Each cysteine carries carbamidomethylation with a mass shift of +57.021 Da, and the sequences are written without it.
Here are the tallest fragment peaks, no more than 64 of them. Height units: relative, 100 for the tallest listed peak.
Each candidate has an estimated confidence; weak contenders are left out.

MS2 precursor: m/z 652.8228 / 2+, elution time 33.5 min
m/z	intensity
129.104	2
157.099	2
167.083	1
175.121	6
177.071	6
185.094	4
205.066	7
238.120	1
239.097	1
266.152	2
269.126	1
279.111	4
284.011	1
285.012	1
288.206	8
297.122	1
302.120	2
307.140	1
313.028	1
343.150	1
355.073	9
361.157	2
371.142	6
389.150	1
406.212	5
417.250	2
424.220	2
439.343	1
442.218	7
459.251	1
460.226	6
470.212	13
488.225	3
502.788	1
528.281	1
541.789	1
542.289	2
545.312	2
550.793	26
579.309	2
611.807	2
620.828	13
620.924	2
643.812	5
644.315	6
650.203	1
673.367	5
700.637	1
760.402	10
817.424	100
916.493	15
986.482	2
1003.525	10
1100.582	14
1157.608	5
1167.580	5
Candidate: M(ox)GPSVGSQQELR
Confidence: 99%
Mass error: +9.2 ppm
Matched intensity: 84%
Protein's organism: Homo sapiens
Precursor neutral mass: 1303.631 Da
Stretches of unproven order: none
Peak annotations:
m/z 129.10: int VG-28
m/z 157.10: int VG
m/z 167.08: int PS-18
m/z 175.12: y1
m/z 177.07: a2
m/z 185.09: int PS
m/z 205.07: b2
m/z 238.12: b3-64
m/z 288.21: y2
m/z 302.12: b3
m/z 361.16: a4
m/z 371.14: b4-18
m/z 389.15: b4
m/z 417.25: y3
m/z 424.22: b5-64
m/z 460.23: a5
m/z 470.21: b5-18
m/z 488.23: b5
m/z 528.28: y4-17
m/z 541.79: y10-18^2
m/z 545.31: y4
m/z 550.79: y10^2
m/z 579.31: y11^2
m/z 620.83: parent-64^2
m/z 643.81: parent-18^2
m/z 644.32: parent-17^2
m/z 673.37: y5
m/z 760.40: y6
m/z 817.42: y7
m/z 916.49: y8
m/z 1003.53: y9
m/z 1100.58: y10
m/z 1157.61: y11

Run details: Taxonomy: Homo sapiens. The protein sample was treated with trypsin for digestion. Peptide fragmentation: HCD.